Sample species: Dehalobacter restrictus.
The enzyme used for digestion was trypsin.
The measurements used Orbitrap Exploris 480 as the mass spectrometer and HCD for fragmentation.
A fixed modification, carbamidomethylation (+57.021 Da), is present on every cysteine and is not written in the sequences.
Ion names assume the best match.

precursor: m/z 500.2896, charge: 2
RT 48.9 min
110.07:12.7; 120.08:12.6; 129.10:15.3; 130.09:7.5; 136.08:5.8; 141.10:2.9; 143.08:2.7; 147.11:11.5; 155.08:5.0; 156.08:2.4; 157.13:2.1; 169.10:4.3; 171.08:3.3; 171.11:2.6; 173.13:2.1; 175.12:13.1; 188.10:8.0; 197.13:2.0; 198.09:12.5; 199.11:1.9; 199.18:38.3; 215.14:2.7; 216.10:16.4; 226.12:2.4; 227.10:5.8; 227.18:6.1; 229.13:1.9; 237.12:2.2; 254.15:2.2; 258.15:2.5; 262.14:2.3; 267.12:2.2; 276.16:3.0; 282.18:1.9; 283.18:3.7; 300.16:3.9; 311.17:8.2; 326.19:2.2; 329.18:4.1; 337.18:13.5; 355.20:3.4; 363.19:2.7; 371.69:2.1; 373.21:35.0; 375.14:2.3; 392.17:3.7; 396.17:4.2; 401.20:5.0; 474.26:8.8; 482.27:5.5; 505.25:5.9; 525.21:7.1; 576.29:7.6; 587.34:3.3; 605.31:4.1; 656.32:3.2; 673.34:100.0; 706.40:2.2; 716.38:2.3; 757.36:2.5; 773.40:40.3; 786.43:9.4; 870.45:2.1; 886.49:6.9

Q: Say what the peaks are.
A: y1 147.11 | y2 276.16 | y3 373.21 | y4 474.26 | y5 587.34 | y6 716.38 | y7 773.40 | y8 886.49 | b2 227.18 | y1-18 129.10 | y1-17 130.09 | y2-18 258.15 | y3-18 355.20 | a2 199.18 | int. IGE 300.16 | int. GEIT 401.20

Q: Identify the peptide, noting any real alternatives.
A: IIGEITPEK
Probability: 99%
Close rivals: -
Probable second peptide in the scan: NTLPAICGR (2+, m/z 501.26): y1 175.12 | b2 216.10 | b3 329.18 | y3 392.17 | y4 505.25 | y5 576.29 | y6 673.34 | y7 786.43